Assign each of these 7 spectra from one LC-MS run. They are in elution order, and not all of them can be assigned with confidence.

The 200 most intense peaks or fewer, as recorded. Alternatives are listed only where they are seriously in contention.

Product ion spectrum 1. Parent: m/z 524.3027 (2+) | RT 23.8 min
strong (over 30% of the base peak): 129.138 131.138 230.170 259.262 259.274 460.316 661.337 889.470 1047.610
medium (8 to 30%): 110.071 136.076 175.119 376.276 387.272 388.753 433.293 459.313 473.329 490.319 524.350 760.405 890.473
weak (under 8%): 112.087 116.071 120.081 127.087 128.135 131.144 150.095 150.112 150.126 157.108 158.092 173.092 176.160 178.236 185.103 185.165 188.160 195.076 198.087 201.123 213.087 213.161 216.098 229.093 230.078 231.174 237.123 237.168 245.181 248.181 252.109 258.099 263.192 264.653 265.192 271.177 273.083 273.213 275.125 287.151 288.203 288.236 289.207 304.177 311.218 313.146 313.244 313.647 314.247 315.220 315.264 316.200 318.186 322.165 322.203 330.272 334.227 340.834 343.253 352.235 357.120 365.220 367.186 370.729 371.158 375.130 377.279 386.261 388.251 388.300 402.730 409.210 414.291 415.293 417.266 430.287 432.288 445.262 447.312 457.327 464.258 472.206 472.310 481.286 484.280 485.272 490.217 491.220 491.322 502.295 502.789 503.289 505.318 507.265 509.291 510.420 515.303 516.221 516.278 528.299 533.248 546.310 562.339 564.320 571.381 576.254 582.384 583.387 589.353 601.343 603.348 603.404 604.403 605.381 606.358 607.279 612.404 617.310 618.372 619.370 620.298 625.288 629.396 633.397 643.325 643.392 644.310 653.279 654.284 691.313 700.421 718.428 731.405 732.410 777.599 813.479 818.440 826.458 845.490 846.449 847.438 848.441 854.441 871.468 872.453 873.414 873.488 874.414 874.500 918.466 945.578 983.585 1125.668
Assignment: [+229.1629]-SQTN[+0.9840]VLR (secure)
What each peak is: b4 661.337; reporter ion 129.138; reporter ion 131.138; tag ion 230.170; y1 175.119; y3 387.272; b5 760.405; y2-17 271.177; y1-17 158.092; y4 502.295; b3 546.310; b6 873.488; b2 445.262; reporter ion 131.144; a5 732.410; y2 288.203; b4-18 643.325; y6 731.405; y5 603.348; parent-18^2 515.303; y2 isotope 289.207; immonium R-17 112.087; y4-17 485.272; b4-17 644.310; a6 845.490; a2 417.266; reporter ion 128.135; y1-18 157.108; tag ion isotope 231.174; b3-18 528.299

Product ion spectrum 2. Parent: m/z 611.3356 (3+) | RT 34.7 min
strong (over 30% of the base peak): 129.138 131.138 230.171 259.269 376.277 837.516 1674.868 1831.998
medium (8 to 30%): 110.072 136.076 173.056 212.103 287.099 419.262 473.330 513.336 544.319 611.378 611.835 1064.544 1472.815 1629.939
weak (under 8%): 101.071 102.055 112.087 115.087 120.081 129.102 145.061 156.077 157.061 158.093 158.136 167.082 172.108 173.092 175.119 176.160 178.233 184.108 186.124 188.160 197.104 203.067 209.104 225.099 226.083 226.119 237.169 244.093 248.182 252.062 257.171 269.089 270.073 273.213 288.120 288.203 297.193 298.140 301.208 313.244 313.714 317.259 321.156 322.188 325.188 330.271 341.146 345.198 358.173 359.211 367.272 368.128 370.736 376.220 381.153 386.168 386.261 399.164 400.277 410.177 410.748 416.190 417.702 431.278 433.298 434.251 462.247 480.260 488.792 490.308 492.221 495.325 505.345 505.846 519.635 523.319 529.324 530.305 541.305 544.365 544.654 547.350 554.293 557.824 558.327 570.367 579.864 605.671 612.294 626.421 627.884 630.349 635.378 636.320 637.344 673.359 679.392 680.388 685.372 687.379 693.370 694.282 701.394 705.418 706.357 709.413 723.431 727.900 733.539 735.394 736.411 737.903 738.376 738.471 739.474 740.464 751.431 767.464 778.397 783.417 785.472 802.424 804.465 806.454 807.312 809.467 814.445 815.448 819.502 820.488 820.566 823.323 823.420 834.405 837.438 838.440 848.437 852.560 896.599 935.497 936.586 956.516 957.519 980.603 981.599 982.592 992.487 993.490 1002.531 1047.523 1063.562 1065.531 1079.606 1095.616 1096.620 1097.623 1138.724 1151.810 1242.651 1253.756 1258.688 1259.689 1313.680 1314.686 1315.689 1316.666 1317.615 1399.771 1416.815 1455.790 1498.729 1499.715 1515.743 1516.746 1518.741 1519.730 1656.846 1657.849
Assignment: SDGRYDEIYK[+229.1629]K[+229.1629] (probable)
What each peak is: reporter ion 131.138; parent 1831.998; reporter ion 129.138; tag ion 230.171; y1 376.277; y9 1629.939; immonium Y 136.076; y5 1138.724; y6 1253.756; y7 1416.815; b6 694.282; y3 896.599; immonium E 102.055; b7 823.323; y4^2 505.345; b4 416.190; b4-17 399.164; b2 203.067; immonium R-17 112.087; y2^2 367.272; y2 733.539

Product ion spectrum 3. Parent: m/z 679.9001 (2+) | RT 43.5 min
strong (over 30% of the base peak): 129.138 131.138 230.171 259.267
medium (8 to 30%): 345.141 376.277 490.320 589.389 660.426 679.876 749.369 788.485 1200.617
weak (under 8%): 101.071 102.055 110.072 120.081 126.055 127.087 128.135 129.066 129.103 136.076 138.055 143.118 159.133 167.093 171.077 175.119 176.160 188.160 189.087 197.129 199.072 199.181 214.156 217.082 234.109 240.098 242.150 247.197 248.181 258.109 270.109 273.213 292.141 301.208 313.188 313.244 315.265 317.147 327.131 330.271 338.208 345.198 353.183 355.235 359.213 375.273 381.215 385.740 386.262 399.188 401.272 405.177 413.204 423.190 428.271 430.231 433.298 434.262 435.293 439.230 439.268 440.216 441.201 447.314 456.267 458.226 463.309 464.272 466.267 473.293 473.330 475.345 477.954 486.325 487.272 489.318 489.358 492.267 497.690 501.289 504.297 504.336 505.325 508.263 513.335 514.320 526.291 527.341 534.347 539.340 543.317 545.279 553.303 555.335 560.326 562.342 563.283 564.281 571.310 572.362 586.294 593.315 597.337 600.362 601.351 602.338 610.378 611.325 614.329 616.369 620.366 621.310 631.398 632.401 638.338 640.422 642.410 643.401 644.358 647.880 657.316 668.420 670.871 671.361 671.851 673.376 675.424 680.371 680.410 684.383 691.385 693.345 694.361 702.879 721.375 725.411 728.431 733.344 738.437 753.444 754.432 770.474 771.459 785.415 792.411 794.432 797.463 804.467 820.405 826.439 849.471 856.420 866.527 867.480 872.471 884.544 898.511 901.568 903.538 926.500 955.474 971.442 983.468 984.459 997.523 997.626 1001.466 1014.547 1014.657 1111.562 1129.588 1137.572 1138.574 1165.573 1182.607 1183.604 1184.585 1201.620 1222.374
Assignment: [+229.1629]-PEVIEEGK[+229.1629] (probable)
What each peak is: reporter ion 129.138; reporter ion 131.138; tag ion 230.171; y1 376.277; b2 456.267; y2 433.298; b3 555.335; y5 804.467; y3 562.342; y4 691.385; b4 668.420; b6 926.500; y6 903.538; b5 797.463; a3 527.341; reporter ion 128.135; a2 428.271; immonium E 102.055; a4 640.422; a6 898.511; y4-18 673.376

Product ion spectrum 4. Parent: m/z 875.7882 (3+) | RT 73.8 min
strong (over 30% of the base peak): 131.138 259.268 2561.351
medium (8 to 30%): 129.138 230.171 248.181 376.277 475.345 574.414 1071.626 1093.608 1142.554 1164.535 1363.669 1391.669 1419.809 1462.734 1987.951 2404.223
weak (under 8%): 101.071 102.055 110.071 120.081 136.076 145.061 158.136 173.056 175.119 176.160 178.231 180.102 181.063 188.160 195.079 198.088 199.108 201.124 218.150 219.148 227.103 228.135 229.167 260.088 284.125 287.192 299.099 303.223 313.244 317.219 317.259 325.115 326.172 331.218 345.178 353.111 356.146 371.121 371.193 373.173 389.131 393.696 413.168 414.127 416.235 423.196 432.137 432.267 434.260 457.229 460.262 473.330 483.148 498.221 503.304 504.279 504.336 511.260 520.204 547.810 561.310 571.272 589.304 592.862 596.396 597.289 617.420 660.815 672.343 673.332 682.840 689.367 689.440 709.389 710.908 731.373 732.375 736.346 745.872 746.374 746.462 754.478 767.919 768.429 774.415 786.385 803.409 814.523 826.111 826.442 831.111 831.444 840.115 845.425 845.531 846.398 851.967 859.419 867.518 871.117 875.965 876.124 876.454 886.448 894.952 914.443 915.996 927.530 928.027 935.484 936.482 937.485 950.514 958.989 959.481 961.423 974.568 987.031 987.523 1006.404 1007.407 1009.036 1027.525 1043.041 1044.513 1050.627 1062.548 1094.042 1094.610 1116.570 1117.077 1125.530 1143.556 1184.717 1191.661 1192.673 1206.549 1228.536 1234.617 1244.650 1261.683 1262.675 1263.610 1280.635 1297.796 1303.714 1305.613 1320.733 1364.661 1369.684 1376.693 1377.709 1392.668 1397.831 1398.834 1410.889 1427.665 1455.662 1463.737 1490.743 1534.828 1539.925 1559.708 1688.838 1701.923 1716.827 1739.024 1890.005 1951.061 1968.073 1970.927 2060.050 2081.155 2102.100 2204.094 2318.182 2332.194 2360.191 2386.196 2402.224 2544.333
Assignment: [+229.1629]-TEEM[+15.9949]NQIDVQVPEVGDVVK[+229.1629], carrying a sodium ion in place of a proton (+21.982 Da) at an undetermined site (probable)
What each peak is: reporter ion 131.138; reporter ion 129.138; tag ion 230.171; b16-64 1987.951; y1 376.277; y8 1093.608; y11 1419.809; y3 574.414; b8-64 1142.554; y2 475.345; b3 589.304; y5 746.462; y6 845.531; b2 460.262; a3 561.310; b13-64 1716.827; b6-64 914.443; y15 1890.005; y9 1192.673; b1 331.218; b5-64 786.385; a1 303.223; a2 432.267; y17-64 2102.100; immonium E 102.055; b7-64 1027.525; b4 736.346; b4-64 672.343; b8 1206.549; immonium Q 101.071; y8 isotope 1094.610; y12 1534.828; b9 1305.613; y4 689.440; b10-64 1369.684; b8-64 isotope 1143.556; y10-17 1303.714; y10 1320.733; b6-17 961.423; internal-VGDV 371.193; internal-PE[+21.9819]VGD 520.204; y12^2 767.919

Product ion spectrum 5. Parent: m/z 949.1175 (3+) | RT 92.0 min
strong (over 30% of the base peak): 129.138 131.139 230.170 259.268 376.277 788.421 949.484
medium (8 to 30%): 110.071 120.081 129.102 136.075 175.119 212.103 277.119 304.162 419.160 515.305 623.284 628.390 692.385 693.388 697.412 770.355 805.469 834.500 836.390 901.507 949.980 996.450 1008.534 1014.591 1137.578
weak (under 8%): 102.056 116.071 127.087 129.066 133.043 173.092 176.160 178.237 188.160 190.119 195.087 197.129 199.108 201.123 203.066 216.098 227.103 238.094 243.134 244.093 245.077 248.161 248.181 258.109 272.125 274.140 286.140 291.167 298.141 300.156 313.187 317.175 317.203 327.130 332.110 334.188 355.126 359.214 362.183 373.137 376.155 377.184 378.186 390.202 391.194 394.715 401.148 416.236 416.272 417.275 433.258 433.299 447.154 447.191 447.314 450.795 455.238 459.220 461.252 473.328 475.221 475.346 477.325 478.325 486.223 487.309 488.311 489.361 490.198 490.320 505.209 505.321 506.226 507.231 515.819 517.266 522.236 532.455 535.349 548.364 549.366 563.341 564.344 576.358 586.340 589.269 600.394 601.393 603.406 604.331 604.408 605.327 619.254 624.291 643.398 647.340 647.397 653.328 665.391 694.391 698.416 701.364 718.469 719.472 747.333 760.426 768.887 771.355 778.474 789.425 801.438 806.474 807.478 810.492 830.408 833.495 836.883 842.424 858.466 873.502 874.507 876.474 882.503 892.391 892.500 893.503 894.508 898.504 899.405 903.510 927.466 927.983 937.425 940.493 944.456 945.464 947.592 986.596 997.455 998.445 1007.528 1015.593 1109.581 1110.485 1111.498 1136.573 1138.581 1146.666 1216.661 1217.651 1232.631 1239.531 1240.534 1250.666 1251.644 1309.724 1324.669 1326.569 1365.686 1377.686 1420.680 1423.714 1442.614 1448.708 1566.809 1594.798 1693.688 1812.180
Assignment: [+229.1629]-EGVLC[+57.0215]LLSDSTNSENPEFTMSER with an M+1 precursor (secure)
What each peak is: reporter ion 131.139; b5 788.421; reporter ion 129.138; tag ion 230.170; b6 901.507; b3 515.305; b4 628.390; y8 996.450; y1 175.119; immonium F 120.081; y6 770.355; y5 623.284; b7 1014.591; y2 304.162; a3 487.309; immonium E 102.056; y11 1326.569; b9 1216.661; immonium C(cam) 133.043; a5 760.426; y4 522.236; y9 1110.485; y10 1239.531; b1 359.214; b2 416.236; y9 isotope 1111.498; y3 391.194; y8 isotope 997.455; a4 600.394; internal-PEFT 475.221; y7 899.405; a7 986.596; b7 isotope 1015.593; y4-17 505.209; a4 isotope 601.393; y10 isotope 1240.534; y5 isotope 624.291; b5 isotope 789.425; y6 isotope 771.355; a3 isotope 488.311

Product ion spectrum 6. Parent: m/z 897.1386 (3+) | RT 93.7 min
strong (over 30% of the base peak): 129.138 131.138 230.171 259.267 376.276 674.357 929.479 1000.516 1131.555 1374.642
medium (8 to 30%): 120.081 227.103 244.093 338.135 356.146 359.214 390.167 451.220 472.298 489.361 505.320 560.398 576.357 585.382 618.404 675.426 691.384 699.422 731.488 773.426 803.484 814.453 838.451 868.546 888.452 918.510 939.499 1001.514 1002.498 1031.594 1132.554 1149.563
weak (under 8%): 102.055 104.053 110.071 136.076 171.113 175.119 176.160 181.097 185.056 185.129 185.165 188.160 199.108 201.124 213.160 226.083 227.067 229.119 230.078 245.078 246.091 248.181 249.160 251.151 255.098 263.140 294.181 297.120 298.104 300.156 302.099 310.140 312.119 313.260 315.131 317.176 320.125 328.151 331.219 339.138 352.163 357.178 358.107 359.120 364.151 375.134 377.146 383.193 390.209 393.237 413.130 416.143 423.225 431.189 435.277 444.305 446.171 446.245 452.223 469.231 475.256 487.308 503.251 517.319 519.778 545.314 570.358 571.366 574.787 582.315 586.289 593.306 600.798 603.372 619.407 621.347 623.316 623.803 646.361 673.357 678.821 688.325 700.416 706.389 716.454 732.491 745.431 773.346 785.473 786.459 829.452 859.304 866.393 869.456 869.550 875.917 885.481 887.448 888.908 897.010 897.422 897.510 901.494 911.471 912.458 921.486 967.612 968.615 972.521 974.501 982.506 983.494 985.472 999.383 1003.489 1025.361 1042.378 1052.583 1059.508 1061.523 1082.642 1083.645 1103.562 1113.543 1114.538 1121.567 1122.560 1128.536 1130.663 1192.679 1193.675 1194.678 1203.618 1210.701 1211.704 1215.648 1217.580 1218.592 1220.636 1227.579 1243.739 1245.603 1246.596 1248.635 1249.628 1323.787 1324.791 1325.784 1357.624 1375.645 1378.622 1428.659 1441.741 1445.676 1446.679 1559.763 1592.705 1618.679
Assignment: [+229.1629]-ELLNDDAMNEALVIDQDAIK[+229.1629] with an M+1 precursor (favoured); else [+229.1629]-ELLNDDAMN[+0.9840]EALVIDQDAIK[+229.1629] (outside chance)
What each peak is for the first candidate: b7 1000.516; y1 376.276; b10 1374.642; b6 929.479; reporter ion 131.138; tag ion 230.171; reporter ion 129.138; b8 1131.555; y3 560.398; y6 918.510; b3 585.382; y7 1031.594; b5 814.453; y2 489.361; internal-NE 244.093; b2 472.298; y5 803.484; y4 675.426; b4 699.422; b1 359.214; b8 isotope 1132.554; b7 isotope 1001.514; y5-17 786.459; y8 1130.663; b11 1445.676; immonium M 104.053; internal-NE-18 226.083; b10-17 1357.624; a8 1103.562; b11-17 1428.659; internal-NEA 315.131; internal-ND 230.078; a7 972.521; b9 isotope 1246.596; internal-MN 246.091; b7-17 983.494; b9 1245.603; b7-18 982.506; internal-LV-28 185.165; internal-DQD 359.120; y5-18 785.473; b6-17 912.458; b8-17 1114.538; internal-LV 213.160; internal-ID-28 201.124; internal-MNE 375.134; b11 isotope 1446.679; internal-ID 229.119; y5-18^2 393.237; internal-NEA-18 297.120; immonium E 102.055; b10 isotope 1375.645; y9 1243.739; internal-IDQ 357.178; a1 331.219; b9-18 1227.579; internal-DAI 300.156; internal-AMNE 446.171; internal-AL 185.129; internal-NDDA 416.143; b8-18 1113.543; internal-DDA 302.099; a2 444.305; b6-18 911.471

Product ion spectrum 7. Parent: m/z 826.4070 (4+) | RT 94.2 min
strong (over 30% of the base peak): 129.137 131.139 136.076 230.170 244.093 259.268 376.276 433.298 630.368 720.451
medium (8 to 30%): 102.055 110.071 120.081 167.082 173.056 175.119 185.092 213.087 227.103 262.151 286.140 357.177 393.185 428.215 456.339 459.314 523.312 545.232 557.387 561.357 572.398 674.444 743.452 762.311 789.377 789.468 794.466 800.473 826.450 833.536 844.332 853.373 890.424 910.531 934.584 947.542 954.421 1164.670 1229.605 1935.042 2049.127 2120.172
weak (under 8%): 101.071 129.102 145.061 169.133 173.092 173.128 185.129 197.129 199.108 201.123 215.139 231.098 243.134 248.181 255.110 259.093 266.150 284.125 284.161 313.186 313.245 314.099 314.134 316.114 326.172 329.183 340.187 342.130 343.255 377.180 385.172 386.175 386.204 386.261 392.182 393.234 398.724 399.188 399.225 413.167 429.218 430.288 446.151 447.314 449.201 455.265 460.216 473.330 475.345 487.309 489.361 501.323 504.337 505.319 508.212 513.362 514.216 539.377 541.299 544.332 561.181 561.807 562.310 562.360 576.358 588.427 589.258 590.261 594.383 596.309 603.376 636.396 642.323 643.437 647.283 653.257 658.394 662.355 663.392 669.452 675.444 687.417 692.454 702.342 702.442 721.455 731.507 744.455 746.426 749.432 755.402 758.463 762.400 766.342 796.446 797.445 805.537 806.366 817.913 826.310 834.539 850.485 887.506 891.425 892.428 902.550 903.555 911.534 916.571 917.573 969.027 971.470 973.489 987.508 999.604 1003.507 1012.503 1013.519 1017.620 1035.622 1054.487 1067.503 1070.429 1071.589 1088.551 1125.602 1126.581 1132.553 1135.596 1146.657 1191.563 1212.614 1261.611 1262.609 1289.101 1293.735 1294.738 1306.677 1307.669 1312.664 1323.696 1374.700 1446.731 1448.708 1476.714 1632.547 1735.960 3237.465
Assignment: [+229.1629]-LLTYLTTEPSVNDSQDPEITSIEM[+15.9949]DSR with an M+3 precursor (favoured); else [+229.1629]-LLTYLTTEPSVN[+0.9840]DSQDPEITSIEM[+15.9949]DSR with an M+2 precursor (outside chance); else [+229.1629]-LLTYLTTEPSVNDSQ[+0.9840]DPEITSIEM[+15.9949]DSR with an M+2 precursor (outside chance)
What each peak is for the first candidate: b4 720.451; tag ion 230.170; reporter ion 131.139; reporter ion 129.137; immonium Y 136.076; b3 557.387; y8-64 890.424; y11-64 1229.605; b5 833.536; y2 262.151; y8 954.421; y1 175.119; immonium E 102.055; b2 456.339; b6 934.584; b8 1164.670; y7-64 789.377; y7 853.373; b4-18 702.442; y5 653.257; b1 343.255; b7-18 1017.620; y9-64 1003.507; b3-18 539.377; b6-18 916.571; y5-64 589.258; a4 692.454; internal-DPE 342.130; b5 isotope 834.539; b8-18 1146.657; y6-64 702.342; y8-64 isotope 891.425; internal-PSV-18 266.150; internal-PSV 284.161; immonium Q 101.071; b7 1035.622; y4-64 460.216; y6 766.342; y10-64 1132.553; internal-PEI 340.187; y3 377.180; internal-EPS 314.134; y8-64 2nd isotope 892.428; y9 1067.503; internal-DSQD 446.151; b4 isotope 721.455; a5 805.537; y5-64 isotope 590.261; b6-18 isotope 917.573

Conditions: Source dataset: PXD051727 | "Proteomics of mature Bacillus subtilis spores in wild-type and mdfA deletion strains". Sample species: Bacillus subtilis PY79. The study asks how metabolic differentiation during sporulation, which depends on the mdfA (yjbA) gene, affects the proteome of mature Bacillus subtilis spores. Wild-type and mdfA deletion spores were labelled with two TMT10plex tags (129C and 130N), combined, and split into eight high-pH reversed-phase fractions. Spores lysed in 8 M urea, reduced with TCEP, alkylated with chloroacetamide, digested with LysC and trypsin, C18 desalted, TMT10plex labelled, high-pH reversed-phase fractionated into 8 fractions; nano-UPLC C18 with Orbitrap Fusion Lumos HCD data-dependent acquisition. Digestion: trypsin.